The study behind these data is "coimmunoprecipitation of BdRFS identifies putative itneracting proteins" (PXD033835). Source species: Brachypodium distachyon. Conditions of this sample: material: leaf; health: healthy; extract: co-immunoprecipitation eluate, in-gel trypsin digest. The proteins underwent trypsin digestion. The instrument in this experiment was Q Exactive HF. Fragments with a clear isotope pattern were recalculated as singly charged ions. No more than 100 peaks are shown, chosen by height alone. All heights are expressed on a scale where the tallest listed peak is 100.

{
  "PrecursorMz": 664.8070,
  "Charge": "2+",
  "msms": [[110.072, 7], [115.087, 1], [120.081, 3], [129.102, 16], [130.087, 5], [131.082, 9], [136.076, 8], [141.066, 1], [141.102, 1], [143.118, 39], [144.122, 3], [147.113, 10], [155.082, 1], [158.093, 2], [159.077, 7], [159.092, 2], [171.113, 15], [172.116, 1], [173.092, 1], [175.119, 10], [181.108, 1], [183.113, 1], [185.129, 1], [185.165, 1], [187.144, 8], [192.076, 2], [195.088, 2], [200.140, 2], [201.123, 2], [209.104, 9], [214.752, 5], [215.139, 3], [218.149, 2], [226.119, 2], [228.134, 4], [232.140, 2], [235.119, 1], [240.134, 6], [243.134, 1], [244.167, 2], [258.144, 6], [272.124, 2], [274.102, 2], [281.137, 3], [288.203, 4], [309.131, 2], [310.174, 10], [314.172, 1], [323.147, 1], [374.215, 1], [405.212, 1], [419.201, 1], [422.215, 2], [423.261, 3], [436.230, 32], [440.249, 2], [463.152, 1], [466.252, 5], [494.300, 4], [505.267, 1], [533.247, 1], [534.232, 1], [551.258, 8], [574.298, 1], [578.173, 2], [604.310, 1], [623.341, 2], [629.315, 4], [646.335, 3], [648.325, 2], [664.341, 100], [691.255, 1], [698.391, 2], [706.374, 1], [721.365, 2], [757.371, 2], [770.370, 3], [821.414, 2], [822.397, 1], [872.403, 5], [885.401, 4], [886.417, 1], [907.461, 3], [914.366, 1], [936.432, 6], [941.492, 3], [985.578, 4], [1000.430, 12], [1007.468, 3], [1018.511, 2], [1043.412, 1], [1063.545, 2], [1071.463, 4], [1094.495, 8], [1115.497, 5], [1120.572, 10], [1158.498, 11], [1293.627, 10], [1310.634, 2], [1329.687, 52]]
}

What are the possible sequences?
GISADDM[Oxidation]EALYK
Posterior probability: 0.99

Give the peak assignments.
147.113 → y1+
310.174 → y2+
423.261 → y3+
494.300 → y4+
623.341 → y5+
770.370 → y6+
885.401 → y7+
1000.430 → y8+
1071.463 → y9+
1158.498 → y10+
171.113 → b2+
258.144 → b3+
129.102 → y1-H2O+
130.087 → y1-NH3+
706.374 → y6-CH4SO+
936.432 → y8-CH4SO+
1007.468 → y9-CH4SO+
1094.495 → y10-CH4SO+
240.134 → b3-H2O+
143.118 → a2+
274.102 → int. SAD
314.172 → int. EAL
463.152 → int. DM[Oxidation]EA
136.076 → imm. Y
144.122 → a2+ M+1
172.116 → b2+ M+1

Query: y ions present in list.
y1, y2, y3, y4, y5, y6, y7, y8, y9 and y10.

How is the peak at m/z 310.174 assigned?
The peak at m/z 310.174 belongs to y2+, i.e. the last 2 residues (YK), charge 1+.

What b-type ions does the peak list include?
b2 and b3.

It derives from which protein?
Large ribosomal subunit protein uL18 C-terminal eukaryotes domain-containing protein (LOC100833119, I1IKC7), residues 229 to 240.